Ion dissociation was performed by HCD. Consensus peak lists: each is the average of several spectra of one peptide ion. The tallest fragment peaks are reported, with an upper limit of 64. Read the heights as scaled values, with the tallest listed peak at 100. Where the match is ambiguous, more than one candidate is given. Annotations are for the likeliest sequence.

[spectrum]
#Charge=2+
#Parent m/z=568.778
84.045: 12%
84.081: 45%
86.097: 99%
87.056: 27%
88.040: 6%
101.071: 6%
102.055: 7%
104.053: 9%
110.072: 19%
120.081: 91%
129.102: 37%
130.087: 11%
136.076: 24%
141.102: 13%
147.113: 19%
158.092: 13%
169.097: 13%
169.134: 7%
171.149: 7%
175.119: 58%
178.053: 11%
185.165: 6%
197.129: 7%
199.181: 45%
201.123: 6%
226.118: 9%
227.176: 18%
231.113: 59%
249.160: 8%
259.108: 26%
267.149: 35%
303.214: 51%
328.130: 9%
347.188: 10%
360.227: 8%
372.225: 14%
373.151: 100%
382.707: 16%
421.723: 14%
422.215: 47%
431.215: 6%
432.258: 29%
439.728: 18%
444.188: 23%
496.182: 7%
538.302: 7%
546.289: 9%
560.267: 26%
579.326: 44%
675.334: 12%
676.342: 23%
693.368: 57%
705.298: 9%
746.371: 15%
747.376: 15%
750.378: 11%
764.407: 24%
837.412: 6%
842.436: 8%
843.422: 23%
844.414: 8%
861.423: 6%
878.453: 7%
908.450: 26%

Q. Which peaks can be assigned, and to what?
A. 175.119 is y1, 303.214 is y2, 432.258 is y3, 579.326 is y4, 693.368 is y5, 347.188 is y5^2+, 764.407 is y6, 382.707 is y6^2+, 878.453 is y7, 439.728 is y7^2+, 259.108 is b2, 373.151 is b3, 444.188 is b4, 705.298 is b6, 158.092 is y1-NH3, 676.342 is y5-NH3, 747.376 is y6-NH3, 861.423 is y7-NH3, 431.215 is y7-NH3^2+, 84.045 is a1, 231.113 is a2, 560.267 is parent-NH3^2+, 84.081 is imm K-NH3, 87.056 is imm N, 102.055 is imm E, 120.081 is imm F

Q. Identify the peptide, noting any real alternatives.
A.
- Q(pyro)FNANFEKR: firm, 99%

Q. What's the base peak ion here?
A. You are looking at b3 at m/z 373.151, which corresponds to the first 3 residues (QFN), charge 1+.

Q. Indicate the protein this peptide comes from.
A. Periplasmic chaperone Spy (spy, P77754), residues 137 to 145.

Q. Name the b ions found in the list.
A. b2, b3, b4 and b6.

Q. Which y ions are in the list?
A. y1, y2, y3, y4, y5, y6 and y7.